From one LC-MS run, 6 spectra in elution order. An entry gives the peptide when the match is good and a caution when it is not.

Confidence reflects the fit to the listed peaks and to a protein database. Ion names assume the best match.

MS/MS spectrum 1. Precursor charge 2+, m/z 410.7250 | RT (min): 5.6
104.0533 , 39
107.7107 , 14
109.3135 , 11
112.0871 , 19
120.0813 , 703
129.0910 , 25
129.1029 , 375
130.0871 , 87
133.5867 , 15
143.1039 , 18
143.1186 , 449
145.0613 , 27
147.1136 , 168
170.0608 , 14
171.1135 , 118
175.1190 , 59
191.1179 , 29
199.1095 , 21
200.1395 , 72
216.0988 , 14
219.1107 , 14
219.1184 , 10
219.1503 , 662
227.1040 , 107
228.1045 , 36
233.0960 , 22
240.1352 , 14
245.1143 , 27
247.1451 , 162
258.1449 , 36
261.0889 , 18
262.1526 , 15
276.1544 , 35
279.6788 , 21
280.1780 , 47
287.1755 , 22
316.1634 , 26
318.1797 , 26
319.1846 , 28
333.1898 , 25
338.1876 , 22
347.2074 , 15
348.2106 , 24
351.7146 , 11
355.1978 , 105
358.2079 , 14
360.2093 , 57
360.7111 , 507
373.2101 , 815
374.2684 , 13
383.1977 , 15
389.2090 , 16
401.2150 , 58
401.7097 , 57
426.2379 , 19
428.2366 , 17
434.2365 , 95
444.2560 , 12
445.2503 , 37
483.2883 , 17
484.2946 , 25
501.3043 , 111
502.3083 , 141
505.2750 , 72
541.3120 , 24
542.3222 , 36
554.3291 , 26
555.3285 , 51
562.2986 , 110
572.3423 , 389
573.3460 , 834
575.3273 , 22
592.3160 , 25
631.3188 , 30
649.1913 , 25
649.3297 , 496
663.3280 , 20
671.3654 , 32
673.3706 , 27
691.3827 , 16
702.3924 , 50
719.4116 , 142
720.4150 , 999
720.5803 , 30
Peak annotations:
imm(R-NH3)	112.0871
a2	143.1186
b2	171.1135
y1	175.1190
b3-H2O	240.1352
b3	258.1449
y2	262.1526
y3-NH3	316.1634
y3	333.1898
parent-H2O++	401.2150
parent-NH3++	401.7097
y4	434.2365
y5	505.2750
y6	562.2986
y7-H2O	631.3188
y7	649.3297
Candidates: {"GISGATASR isolated at M+1": "highly likely, 95%"}
Monoisotopic mass: 818.4246 Da
Explained intensity: 18%
Order not fixed by the main ion series: G1-I2

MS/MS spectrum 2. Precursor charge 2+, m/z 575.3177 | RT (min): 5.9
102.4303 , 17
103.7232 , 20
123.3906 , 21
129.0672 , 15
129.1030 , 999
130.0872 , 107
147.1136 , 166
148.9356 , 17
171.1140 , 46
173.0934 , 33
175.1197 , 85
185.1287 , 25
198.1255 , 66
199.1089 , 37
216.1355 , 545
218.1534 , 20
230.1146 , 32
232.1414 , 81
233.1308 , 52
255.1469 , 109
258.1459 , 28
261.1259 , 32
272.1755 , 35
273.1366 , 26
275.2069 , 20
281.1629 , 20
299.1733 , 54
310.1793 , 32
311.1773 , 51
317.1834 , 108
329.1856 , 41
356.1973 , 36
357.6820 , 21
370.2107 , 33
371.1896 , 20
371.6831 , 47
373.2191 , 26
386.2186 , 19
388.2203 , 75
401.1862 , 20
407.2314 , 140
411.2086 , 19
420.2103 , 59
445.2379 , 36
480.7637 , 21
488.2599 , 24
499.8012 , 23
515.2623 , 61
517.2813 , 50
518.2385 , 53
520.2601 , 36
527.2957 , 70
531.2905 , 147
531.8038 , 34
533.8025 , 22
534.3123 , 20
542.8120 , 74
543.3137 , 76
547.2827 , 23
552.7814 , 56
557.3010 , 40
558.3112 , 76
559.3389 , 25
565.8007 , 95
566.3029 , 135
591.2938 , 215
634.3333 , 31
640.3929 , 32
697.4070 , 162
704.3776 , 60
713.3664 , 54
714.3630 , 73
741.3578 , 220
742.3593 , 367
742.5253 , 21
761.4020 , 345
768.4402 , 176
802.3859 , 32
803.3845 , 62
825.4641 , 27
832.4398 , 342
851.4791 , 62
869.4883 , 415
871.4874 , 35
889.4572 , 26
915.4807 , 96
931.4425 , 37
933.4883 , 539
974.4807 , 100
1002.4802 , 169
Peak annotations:
int AG	129.0672
int GI	171.1140
int TA	173.0934
y1	175.1197
int IA	185.1287
b2-H2O	198.1255
b2-NH3	199.1089
b2	216.1355
int TAG	230.1146
y2-NH3	255.1469
y2	272.1755
b3-H2O	299.1733
b3	317.1834
y3-NH3	356.1973
b4-H2O	370.2107
b4-NH3	371.1896
y3	373.2191
b4	388.2203
b5	445.2379
y4	520.2601
y5-CH4SO	527.2957
y10++	531.2905
parent-CH4SO++	542.8120
parent-CH4SO++ 13C	543.3137
parent-H2O++	565.8007
parent-NH3++	566.3029
y5	591.2938
y7-CH4SO	697.4070
y6	704.3776
y7	761.4020
y8-CH4SO	768.4402
y8	832.4398
y9-CH4SO	869.4883
y9-H2O	915.4807
y9	933.4883
Candidates: {"SKTAGIAM(ox)TPR isolated at M+1": "highly likely, 90%"}
Monoisotopic mass: 1147.6019 Da
Explained intensity: 53%
Order not fixed by the main ion series: none

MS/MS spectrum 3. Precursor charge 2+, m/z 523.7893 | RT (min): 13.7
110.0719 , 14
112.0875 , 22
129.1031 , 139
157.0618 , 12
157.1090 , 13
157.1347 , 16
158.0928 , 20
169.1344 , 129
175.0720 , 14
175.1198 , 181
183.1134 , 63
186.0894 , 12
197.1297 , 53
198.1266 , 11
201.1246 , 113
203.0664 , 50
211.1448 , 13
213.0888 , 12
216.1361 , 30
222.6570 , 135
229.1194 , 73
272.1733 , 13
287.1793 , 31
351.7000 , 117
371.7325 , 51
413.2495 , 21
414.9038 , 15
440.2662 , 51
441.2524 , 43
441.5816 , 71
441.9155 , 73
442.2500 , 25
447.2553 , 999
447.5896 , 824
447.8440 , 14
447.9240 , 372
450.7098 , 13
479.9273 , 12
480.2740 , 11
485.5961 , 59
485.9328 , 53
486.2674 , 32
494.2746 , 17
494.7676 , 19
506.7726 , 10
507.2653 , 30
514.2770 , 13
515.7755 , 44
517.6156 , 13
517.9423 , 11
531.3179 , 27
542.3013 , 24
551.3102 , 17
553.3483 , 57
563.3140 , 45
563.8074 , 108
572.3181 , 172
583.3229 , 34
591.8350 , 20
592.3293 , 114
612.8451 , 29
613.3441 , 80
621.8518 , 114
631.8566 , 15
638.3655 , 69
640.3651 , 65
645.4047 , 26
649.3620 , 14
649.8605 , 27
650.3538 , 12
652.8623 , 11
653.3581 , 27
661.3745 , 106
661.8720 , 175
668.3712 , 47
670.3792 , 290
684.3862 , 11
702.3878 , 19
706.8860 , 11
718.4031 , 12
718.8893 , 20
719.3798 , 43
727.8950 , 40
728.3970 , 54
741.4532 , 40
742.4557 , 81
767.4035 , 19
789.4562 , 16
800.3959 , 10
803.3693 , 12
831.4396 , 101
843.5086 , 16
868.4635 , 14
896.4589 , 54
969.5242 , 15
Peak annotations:
imm(R-NH3)	112.0875
y1-H2O	157.1090
y1-NH3	158.0928
y1	175.1198
b2-H2O	198.1266
b2	216.1361
y2	272.1733
y4	440.2662
y8++	480.2740
y5	553.3483
y6	668.3712
y7	831.4396
Candidates: {"SKYDLPAPR": "highly likely, 90%"}
Monoisotopic mass: 1045.5556 Da
Explained intensity: 9%
Order not fixed by the main ion series: P6-A7

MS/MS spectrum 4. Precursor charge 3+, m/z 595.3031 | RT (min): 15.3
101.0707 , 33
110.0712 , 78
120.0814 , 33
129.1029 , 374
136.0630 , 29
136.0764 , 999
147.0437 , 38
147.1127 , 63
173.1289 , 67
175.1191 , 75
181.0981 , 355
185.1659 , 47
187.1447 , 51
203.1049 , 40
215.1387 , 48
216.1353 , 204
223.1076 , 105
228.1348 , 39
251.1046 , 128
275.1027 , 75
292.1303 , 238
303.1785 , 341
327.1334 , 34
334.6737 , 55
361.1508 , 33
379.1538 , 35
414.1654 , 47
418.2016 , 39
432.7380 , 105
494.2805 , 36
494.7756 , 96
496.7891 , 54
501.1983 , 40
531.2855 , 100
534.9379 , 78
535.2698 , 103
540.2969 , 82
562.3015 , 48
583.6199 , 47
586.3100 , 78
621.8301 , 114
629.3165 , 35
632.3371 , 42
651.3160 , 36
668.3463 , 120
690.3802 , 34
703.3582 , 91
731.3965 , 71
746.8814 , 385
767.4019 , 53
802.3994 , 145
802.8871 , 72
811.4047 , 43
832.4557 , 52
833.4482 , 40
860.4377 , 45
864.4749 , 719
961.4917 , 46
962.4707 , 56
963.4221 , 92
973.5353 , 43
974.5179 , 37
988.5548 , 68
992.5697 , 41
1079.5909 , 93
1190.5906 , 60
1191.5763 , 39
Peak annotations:
imm(Q)	101.0707
imm(H)	110.0712
imm(Y)	136.0764
y1	175.1191
int SK	216.1353
b2-NH3	275.1027
b2	292.1303
y2	303.1785
int YY	327.1334
y5++	334.6737
b3-H2O	361.1508
b3	379.1538
int SYY	414.1654
y3	418.2016
y7++	432.7380
y8++	496.7891
int SYYS	501.1983
y4	531.2855
y9++	540.2969
y10++	621.8301
y5-NH3	651.3160
y5	668.3463
y11++	703.3582
y12++	746.8814
y6	767.4019
y13-NH3++	802.3994
y7	864.4749
y8	992.5697
y9	1079.5909
Candidates: {"YQSYYSKPVHLDQR": "almost certain, 99%"}
Monoisotopic mass: 1782.8689 Da
Explained intensity: 62%
Order not fixed by the main ion series: Y1-Q2

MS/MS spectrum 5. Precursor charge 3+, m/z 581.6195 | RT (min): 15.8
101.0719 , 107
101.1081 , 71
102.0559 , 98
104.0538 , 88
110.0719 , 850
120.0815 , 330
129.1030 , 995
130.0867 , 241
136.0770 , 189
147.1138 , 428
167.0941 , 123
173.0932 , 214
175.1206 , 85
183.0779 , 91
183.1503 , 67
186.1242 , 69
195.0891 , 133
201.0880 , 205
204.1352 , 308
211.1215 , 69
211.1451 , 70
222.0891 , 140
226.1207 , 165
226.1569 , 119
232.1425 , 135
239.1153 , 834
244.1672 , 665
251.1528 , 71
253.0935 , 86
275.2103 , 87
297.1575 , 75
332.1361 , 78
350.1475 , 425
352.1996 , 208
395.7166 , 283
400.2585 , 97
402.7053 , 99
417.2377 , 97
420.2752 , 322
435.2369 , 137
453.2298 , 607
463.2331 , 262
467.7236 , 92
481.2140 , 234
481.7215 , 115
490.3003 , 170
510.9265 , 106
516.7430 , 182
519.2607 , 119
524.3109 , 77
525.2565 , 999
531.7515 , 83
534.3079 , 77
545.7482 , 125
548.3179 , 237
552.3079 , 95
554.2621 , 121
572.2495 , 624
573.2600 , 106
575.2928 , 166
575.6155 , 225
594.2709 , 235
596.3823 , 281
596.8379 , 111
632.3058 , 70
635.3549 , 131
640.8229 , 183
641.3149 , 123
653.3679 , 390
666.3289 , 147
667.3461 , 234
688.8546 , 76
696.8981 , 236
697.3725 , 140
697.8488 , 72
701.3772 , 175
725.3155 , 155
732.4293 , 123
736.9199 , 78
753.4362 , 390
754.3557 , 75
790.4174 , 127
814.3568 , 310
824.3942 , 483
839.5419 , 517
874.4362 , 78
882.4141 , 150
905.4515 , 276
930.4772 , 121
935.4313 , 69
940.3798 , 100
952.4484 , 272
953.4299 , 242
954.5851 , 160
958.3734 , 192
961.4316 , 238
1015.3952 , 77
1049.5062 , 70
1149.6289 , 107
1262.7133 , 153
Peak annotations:
imm(Q)	101.0719
imm(K)	101.1081
imm(E)	102.0559
imm(M)	104.0538
imm(H)	110.0719
y1-H2O	129.1030
y1-NH3	130.0867
imm(Y)	136.0770
y1	147.1138
y2	275.2103
b3-H2O	332.1361
b3	350.1475
int THL	352.1996
y6++	395.7166
a4	435.2369
y7++	453.2298
b4	463.2331
y4	490.3003
y12+++	510.9265
b9++	545.7482
y9++	575.2928
parent-H2O+++	575.6155
b5	594.2709
y10-NH3++	632.3058
y5-H2O	635.3549
y5	653.3679
b6	725.3155
y6	790.4174
y7	905.4515
b8	953.4299
Candidates: {"(pyro)-ETHLMMLDHYSQKK": "more likely than not, 70%"}

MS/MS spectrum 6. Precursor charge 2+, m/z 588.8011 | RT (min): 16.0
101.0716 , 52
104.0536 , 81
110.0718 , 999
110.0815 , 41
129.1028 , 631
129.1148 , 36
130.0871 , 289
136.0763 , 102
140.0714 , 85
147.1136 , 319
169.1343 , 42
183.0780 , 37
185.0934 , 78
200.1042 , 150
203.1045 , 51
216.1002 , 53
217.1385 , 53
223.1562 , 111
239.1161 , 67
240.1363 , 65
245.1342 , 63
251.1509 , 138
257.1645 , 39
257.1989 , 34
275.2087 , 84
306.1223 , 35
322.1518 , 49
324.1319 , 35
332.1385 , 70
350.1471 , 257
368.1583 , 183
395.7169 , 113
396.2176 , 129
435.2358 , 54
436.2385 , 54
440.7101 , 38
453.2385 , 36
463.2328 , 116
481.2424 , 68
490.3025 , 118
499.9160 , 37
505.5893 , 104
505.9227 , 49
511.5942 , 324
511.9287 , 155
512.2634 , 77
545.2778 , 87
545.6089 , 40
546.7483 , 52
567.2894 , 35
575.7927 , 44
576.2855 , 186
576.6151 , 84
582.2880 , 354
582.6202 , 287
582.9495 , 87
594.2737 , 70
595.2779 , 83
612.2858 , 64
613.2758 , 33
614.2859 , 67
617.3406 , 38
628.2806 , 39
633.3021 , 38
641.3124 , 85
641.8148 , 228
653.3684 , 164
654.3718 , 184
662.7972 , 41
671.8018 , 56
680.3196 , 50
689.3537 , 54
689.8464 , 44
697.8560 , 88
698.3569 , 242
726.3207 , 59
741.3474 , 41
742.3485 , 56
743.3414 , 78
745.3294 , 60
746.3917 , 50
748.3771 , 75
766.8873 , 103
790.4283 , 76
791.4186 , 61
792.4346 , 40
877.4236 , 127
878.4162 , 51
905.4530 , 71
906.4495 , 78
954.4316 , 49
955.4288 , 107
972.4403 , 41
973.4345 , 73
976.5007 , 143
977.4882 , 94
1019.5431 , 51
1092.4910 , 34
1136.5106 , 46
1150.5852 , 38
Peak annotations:
imm(Q)	101.0716
imm(M)	104.0536
imm(R)	129.1148
b2-NH3	183.0780
b2	200.1042
y6	617.3406
y7	748.3771
y8	877.4236
y9	976.5007
Candidates: {"AQVEMNLGSAR isolated at M+1": "about even, 60%"}

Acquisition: The sample analysed here came from Acididesulfobacillus acetoxydans. The sample: strain: DSM 29876; material: cells; medium: anoxic basal medium with glycerol and yeast extract; time: mid-exponential phase; treatment: nitrate as electron acceptor (20 mM nitrate). The peptides come from proteins digested with trypsin. Spectra were recorded on Orbitrap Exploris 480 using HCD fragmentation.